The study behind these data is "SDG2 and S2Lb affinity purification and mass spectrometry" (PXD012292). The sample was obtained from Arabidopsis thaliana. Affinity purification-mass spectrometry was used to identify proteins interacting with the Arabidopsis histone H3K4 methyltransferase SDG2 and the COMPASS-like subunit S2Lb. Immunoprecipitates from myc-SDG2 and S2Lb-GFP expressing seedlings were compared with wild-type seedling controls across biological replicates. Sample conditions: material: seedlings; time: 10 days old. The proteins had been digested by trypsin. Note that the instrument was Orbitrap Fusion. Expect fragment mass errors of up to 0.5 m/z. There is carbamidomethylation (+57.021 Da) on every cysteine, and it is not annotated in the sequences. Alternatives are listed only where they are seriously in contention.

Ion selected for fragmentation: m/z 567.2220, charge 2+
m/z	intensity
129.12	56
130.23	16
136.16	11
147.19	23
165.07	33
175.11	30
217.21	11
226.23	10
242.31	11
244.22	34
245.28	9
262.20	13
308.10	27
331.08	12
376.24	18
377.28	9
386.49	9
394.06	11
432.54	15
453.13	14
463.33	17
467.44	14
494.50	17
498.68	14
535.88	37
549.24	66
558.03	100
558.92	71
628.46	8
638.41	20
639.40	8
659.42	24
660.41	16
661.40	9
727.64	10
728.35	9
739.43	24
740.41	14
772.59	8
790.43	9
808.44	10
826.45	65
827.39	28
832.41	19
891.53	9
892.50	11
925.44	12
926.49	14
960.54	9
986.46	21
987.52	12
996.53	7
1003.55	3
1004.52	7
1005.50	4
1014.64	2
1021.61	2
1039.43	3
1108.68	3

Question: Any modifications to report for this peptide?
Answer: Yes, oxidation on M1.

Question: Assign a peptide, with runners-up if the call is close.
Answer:
1. M[Oxidation]CSTDFNSR - 99%

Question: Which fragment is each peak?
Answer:
558.03  p-H2O²⁺
826.45  y7
244.22  y2-H2O
175.11  y1
827.39  y7 iso1
308.10  b2
739.43  y6
986.46  y8
638.41  y5
376.24  y3
740.41  y6 iso1
262.20  y2
987.52  y8 iso1
808.44  y7-H2O
639.40  y5 iso1